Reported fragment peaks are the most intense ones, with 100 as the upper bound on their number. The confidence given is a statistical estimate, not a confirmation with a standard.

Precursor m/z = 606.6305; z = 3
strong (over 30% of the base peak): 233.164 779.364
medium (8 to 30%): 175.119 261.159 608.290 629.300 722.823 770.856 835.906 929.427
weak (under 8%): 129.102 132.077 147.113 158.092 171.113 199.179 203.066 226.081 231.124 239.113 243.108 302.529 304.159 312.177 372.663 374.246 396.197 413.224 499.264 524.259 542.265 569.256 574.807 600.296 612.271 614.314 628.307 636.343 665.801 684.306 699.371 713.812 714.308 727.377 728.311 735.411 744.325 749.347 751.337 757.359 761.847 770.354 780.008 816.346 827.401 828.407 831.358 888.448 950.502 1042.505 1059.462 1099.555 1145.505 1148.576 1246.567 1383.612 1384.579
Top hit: FIINDREVSDSETHR
Conf.: 99%
Modified residues: none
Matched intensity: 81%
Bonds covered: 14 of 14
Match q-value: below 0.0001
Organism: Rattus norvegicus
Precursor neutral mass: 1816.870 Da
Order taken from the database: none
Marked peaks: 158.092: y1-NH3, 175.119: y1, 203.066: internal SD, 233.164: a2, 239.113: internal TH, 261.159: b2, 312.177: y2, 372.663: y6 2+, 374.246: b3, 396.197: y3-NH3, 413.224: y3, 499.264: internal INDR, 524.259: y4-H2O, 542.265: y4, 608.290: y10 2+, 612.271: y5-NH3, 629.300: y5, 665.801: y11 2+, 713.812: y12-H2O 2+, 714.308: y12-NH3 2+, 722.823: y12 2+, 744.325: y6, 770.354: y13-H2O 2+, 770.856: y13-NH3 2+, 779.364: y13 2+, 827.401: y14-NH3 2+, 831.358: y7, 835.906: y14 2+, 888.448: b7, 1059.462: y9

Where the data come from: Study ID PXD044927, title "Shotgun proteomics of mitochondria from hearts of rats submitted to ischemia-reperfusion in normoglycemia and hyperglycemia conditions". The biological source of the sample is Rattus norvegicus. Conditions of this sample: material: cardiac mitochondria; treatment: ex vivo ischemia-reperfusion; medium: hyperglycemic Krebs-Henseleit buffer. Proteolytic enzyme: trypsin. Instrument = Q Exactive HF.